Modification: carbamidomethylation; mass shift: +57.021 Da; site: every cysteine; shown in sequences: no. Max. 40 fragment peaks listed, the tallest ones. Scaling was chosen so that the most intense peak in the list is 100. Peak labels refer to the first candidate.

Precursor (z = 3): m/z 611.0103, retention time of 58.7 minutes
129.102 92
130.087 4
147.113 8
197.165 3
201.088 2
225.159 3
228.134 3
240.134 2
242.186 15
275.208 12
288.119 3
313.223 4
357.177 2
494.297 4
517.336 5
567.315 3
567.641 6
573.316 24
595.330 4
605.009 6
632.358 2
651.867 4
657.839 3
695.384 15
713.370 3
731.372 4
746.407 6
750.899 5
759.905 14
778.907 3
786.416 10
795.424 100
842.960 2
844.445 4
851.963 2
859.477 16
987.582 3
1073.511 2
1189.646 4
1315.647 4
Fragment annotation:
y(1) +K: 147.113
y(2) +K: 275.208
y(4) +LE: 517.336
y(5) +D: 632.358
y(6) +N: 746.407
y(7) +L: 859.477
y(8) +K: 987.582
y(8)^2: 494.297
y(10) +SD: 1189.646
y(10)^2: 595.330
y(11)^2 +L: 651.867
y(12)^2 +S: 695.384
y(13)^2 +E: 759.905
y(14)^2 +A: 795.424
y(15)^3 +K: 573.316
b(2) +LK: 242.186
b(3) +A: 313.223
b(8): 844.445
b(12)^2: 657.839
b(14)^2 +LE: 778.907
b(15)^2 +K: 842.960
y(1)-H2O: 129.102
y(1)-NH3: 130.087
y(13)-H2O^2: 750.899
y(14)-H2O^2: 786.416
b(2)-NH3: 225.159
prec-H2O^3: 605.009
int. AE: 201.088
int. LN: 228.134
int. AES: 288.119
Sequence: LKAESLSDKLNDLEKK
Conf.: 0.99
PTMs: none
Error: -0.4 ppm
Matched intensity: 92%
From protein: Citron Rho-interacting kinase (CIT, O14578)
Position in protein: 1112-1127
Observed mass: 1830.009 Da
Order not shown by the fragments: S7-D8, L13-E14

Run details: The biological material was derived from Homo sapiens. Conditions of this sample: material: cultured breast cancer cells. Proteins were proteolysed with trypsin. Ion dissociation was performed by HCD.